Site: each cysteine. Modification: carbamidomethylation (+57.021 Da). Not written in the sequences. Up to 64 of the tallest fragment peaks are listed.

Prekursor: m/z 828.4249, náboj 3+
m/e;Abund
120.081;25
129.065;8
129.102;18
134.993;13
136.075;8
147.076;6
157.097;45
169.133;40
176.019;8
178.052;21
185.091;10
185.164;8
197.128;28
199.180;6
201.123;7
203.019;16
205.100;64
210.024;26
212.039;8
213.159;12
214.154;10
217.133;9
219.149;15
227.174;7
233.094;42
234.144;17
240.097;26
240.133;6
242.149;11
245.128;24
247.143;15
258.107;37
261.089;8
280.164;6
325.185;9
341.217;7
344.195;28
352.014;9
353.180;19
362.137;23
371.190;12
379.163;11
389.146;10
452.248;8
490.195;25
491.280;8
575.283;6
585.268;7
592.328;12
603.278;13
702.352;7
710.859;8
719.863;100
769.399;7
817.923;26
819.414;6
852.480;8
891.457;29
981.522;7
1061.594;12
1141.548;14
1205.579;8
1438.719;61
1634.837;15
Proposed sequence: TMEQIVFPVPSICEFLTKESK
Match confidence: very high
PTMs: only the fixed ones
Calculated mass: 2482.2488 Da
Precursor error: +1.6 ppm
Explained intensity: 82%
Backbone bonds with an ion: 14 of 20
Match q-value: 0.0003
Protein: Inositol 1,4,5-trisphosphate-gated calcium channel ITPR1 (Itpr1, P11881)
Residues: 2203-2223
Observed mass: 2482.253 Da
Order not shown by the fragments: T1-M2, P10-I12, F15-L16, K18-E19, S20-K21
Assignments:
y12^2+	719.863
a2	205.100
y12	1438.719
PS-CO internal	157.097
b2	233.094
PV-CO internal	169.133
EQ internal	258.107
y15^2+	891.457
PV internal	197.128
VFP internal	344.195
y14^2+	817.923
EQ-H2O internal	240.097
b4	490.195
imm(F)	120.081
FP internal	245.128
b3	362.137
EQI-H2O internal	353.180
y1-H2O	129.102
y2	234.144
VF internal	247.143
y14	1634.837
VF-CO internal	219.149
y9	1141.548
b5	603.278
EQI internal	371.190
IV internal	213.159
y5	592.328
QI internal	242.149
MEQ internal	389.146
PS internal	185.091
QI-CO internal	214.154
FP-CO internal	217.133
ME internal	261.089
y4	491.280
IV-CO internal	185.164
y7	852.480
y12-H2O^2+	710.859
b6	702.352
y13^2+	769.399
SI internal	201.123
QIV internal	341.217
y8	981.522
b5-H2O	585.268
a5	575.283

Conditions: Organism(s): Mus musculus. Sample details: material: testis lysate; treatment: immunoprecipitation with anti-SMG7. Proteins were subjected to digestion with trypsin. Spectra from LTQ Orbitrap Elite, fragmentation method HCD.